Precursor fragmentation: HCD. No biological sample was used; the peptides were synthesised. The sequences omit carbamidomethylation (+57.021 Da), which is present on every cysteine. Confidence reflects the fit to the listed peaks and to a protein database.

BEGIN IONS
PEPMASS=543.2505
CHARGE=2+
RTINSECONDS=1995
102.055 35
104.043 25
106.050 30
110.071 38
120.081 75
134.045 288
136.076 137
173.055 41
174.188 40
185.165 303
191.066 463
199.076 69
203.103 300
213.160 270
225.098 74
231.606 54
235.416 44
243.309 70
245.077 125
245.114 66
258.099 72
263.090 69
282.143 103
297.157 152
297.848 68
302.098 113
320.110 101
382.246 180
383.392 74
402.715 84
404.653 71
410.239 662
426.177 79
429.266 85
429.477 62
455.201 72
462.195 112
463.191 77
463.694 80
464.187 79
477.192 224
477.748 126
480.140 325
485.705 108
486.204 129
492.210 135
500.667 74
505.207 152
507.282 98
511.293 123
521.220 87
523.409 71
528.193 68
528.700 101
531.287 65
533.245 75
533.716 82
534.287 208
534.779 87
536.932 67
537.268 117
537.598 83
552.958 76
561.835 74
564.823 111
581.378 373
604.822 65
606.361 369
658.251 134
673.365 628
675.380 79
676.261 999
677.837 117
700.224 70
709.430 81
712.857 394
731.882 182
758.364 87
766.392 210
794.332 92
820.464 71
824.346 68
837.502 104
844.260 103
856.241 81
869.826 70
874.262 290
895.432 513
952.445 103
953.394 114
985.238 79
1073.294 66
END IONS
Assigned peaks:
134.045: y1
191.066: y2
320.110: y3
480.140: y4
676.261: y6
297.157: b3
410.239: b4
606.361: b6
766.392: b7
895.432: b8
173.055: y2-H2O
302.098: y3-H2O
658.251: y6-H2O
382.246: a4
486.204: internal PVCE
102.055: imm. E
Sequences that fit:
1. APQLPVCEGD (confidence 99%)
PTMs: only the fixed ones
Formula: C45H72N12O17S
Mass error: +0.5 ppm
Observed mass: 1084.486 Da